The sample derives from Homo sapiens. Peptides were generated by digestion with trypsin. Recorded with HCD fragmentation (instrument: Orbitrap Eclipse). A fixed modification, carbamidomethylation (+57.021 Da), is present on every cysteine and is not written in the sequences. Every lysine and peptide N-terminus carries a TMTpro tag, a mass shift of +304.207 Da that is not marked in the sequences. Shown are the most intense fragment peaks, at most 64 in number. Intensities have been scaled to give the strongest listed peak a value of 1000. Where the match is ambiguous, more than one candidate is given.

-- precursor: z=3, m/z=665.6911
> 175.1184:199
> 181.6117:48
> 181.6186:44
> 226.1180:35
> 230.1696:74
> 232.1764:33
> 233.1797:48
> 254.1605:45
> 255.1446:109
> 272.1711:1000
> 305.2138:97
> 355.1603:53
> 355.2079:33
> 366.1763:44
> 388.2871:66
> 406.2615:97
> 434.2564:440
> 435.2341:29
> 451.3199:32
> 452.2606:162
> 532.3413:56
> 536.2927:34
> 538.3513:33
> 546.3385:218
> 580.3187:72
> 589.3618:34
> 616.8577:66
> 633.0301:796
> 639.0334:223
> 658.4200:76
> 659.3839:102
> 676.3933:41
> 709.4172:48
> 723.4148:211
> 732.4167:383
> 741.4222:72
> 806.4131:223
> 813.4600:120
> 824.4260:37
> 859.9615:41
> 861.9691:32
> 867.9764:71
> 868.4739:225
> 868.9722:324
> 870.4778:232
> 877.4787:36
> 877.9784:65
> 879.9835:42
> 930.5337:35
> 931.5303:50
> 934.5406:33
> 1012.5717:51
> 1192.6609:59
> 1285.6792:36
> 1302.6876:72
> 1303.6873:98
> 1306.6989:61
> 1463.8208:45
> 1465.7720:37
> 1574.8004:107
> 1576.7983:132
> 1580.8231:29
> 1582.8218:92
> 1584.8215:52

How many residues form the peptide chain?
Residue count: 11.

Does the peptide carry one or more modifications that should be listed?
Yes, it has phosphorylation on T9.

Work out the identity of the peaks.
175.1184  y1
272.1711  y2
434.2564  b1
546.3385  b4++
659.3839  b6++
723.4148  b7++
254.1605  y2-H2O
255.1446  y2-NH3
355.2079  y3-H3PO4
452.2606  y4-H3PO4
580.3187  y5-H3PO4
806.4131  y7-H3PO4
1463.8208  y10-H3PO4
732.4167  y10-H3PO4++
813.4600  b9-H3PO4++
406.2615  a1
633.0301  prec-H3PO4+++
226.1180  internal PQ
355.1603  internal PEQ
658.4200  internal PQK
1012.5717  internal PQKPEQ
305.2138  whole tag

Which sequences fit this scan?
EPQKPEQPT(ph)PR
Estimated probability: 99%
Other candidates: -

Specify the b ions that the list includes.
b1, b4, b6 and b7.

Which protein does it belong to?
WASH complex subunit 2A (WASHC2A, Q641Q2), residues 429 to 439; number of other genes with the same peptide: 1.